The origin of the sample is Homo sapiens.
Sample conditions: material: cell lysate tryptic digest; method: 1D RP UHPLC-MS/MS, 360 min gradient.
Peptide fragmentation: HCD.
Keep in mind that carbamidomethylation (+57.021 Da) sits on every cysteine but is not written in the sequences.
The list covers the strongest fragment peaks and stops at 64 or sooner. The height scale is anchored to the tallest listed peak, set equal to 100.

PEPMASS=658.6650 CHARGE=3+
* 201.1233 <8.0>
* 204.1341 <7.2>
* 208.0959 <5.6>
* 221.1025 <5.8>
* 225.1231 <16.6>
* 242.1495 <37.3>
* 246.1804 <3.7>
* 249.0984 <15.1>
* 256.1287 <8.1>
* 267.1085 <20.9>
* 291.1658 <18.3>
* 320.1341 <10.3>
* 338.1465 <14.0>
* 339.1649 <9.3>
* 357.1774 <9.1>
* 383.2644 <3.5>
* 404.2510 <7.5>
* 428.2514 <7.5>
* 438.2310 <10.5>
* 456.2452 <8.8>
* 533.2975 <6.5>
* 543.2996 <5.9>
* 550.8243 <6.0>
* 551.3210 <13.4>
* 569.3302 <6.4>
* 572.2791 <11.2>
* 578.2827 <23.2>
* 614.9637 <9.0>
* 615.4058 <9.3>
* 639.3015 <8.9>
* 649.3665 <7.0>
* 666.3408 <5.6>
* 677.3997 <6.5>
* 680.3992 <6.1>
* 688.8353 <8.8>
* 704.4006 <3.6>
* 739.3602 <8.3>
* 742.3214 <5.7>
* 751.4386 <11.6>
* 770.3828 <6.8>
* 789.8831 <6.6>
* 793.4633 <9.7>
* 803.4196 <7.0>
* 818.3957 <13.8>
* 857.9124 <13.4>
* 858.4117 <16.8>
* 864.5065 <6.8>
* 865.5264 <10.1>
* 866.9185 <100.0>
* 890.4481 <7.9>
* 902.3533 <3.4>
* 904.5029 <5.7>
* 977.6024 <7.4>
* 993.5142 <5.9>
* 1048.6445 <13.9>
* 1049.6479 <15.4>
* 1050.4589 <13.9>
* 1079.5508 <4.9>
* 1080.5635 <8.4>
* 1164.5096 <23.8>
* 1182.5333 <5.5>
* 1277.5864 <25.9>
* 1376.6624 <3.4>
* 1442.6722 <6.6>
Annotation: 204.1341 (y2 +GK), 291.1658 (y3 +S), 404.2510 (y4 +L), 551.3210 (y5 +F), 666.3408 (y6 +D), 1050.4589 (y9 +CSH), 1164.5096 (y10 +N), 1277.5864 (y11 +L), 639.3015 (y11^2), 1376.6624 (y12 +V), 688.8353 (y12^2), 739.3602 (y13^2 +T), 789.8831 (y14^2 +T), 818.3957 (y15^2 +G), 866.9185 (y16^2 +P), 578.2827 (y16^3), 242.1495 (b2 +IQ), 857.9124 (y16-H2O^2), 858.4117 (y16-NH3^2), 225.1231 (b2-NH3), 201.1233 (internal TV), 256.1287 (internal PGT), 357.1774 (internal PGTT), 428.2514 (internal TVLN), 456.2452 (internal PGTTV), 569.3302 (internal PGTTVL)
Proposed sequence: IQPGTTVLNCSHDFLSGK, 99%
Mass error: +2.8 ppm
Explained intensity: 57%
Bonds covered: 13 of 17
From protein: Monofunctional C1-tetrahydrofolate synthase, mitochondrial (MTHFD1L, Q6UB35)
Protein positions: 282-299
Species: Homo sapiens
Measured neutral mass: 1972.973 Da
Stretches of unproven order: I1-Q2, C10-H12, G17-K18